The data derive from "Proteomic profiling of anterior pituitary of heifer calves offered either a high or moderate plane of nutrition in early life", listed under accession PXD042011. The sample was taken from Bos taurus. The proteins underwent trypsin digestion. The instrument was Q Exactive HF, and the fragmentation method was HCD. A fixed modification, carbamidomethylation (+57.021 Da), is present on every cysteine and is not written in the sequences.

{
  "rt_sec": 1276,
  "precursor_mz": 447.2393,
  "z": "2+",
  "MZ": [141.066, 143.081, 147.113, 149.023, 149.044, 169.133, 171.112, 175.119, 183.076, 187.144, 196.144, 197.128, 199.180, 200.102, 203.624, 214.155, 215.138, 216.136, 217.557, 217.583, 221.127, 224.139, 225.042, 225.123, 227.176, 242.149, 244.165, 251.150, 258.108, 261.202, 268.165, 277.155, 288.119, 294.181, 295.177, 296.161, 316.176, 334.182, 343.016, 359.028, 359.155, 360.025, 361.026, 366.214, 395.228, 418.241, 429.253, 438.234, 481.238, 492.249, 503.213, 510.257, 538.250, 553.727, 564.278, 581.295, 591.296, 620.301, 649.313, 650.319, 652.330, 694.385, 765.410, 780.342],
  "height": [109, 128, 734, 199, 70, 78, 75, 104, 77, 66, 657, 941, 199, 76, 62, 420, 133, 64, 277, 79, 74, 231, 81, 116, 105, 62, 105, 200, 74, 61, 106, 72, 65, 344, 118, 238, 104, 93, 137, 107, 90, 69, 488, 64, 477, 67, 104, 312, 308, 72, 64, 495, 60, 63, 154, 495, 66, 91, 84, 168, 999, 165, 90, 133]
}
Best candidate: QLAADTFK - 99%
Monoisotopic mass: 892.4654 Da
Error: -1.5 ppm
Matched intensity: 49%
Backbone bonds with an ion: 7 of 7
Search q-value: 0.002
Precursor neutral mass: 892.464 Da
Peptide ends: one end was not made by the enzyme
Order not shown by the fragments: none
Matched peaks:
m/z 143.081: internal-AA
m/z 147.113: y1
m/z 214.155: a2
m/z 224.139: b2-H2O
m/z 225.123: b2-NH3
m/z 242.149: b2
m/z 258.108: internal-AAD
m/z 277.155: y2-NH3
m/z 288.119: internal-ADT
m/z 294.181: y2
m/z 295.177: b3-H2O
m/z 296.161: b3-NH3
m/z 359.155: internal-AADT
m/z 366.214: b4-H2O
m/z 395.228: y3
m/z 438.234: precursor-H2O 2+
m/z 481.238: b5-H2O
m/z 492.249: y4-H2O
m/z 510.257: y4
m/z 581.295: y5
m/z 652.330: y6
m/z 765.410: y7